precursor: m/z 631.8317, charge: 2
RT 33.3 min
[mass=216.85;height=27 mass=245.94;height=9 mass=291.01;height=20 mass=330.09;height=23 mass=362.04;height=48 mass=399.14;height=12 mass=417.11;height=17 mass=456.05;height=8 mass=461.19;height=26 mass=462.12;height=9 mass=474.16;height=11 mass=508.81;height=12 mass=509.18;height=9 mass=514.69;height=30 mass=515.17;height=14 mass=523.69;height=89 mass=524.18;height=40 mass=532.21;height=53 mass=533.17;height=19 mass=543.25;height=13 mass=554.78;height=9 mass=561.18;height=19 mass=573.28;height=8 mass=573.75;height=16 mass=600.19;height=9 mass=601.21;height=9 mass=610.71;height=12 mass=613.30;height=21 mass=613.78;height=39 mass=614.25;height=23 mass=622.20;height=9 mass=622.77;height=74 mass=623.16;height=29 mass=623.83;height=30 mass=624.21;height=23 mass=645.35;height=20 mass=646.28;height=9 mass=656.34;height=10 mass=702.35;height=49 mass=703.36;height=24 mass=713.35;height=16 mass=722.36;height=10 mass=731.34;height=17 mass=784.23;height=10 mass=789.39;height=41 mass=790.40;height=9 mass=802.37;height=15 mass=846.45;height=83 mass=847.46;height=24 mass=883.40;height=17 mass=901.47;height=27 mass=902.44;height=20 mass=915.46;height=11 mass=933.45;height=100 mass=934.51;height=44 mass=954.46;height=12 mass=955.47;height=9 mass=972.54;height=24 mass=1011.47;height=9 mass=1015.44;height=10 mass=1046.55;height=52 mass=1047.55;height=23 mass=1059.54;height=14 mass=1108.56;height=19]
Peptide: SELSGSGIAVASGK, probability 99%
Modified residues: none
Molecular formula: C52H91N15O21
Calculated monoisotopic mass: 1261.6514 Da
Mass error: -2.0 ppm
Intensity explained: 70%
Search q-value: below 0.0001
Assignments: 291.01 = y3; 362.04 = y4; 461.19 = y5; 532.21 = y6; 645.35 = y7; 702.35 = y8; 789.39 = y9; 846.45 = y10; 933.45 = y11; 1046.55 = y12; 523.69 = y12(2+); 330.09 = b3; 417.11 = b4; 474.16 = b5; 561.18 = b6; 731.34 = b8; 802.37 = b9; 901.47 = b10; 972.54 = b11; 1059.54 = b12; 915.46 = y11-H2O; 399.14 = b4-H2O; 543.25 = b6-H2O; 600.19 = b7-H2O; 713.35 = b8-H2O; 784.23 = b9-H2O; 883.40 = b10-H2O; 954.46 = b11-H2O; 622.77 = precursor-H2O(2+); 462.12 = y5 iso1; 646.28 = y7 iso1; 703.36 = y8 iso1; 790.40 = y9 iso1; 847.46 = y10 iso1; 902.44 = b10 iso1; 934.51 = y11 iso1; 1047.55 = y12 iso1

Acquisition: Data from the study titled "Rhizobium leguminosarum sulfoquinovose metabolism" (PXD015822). The sample derives from Rhizobium cf. leguminosarum. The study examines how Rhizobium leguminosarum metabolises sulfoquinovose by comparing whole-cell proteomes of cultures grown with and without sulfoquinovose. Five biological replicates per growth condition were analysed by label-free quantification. Experimental condition: material: whole cell lysate; treatment: sulfoquinovose. Proteins were digested with trypsin. The instrument was LTQ Orbitrap Elite, and the fragmentation method was CID. Fragment masses are of low resolution, good to about 0.5 m/z.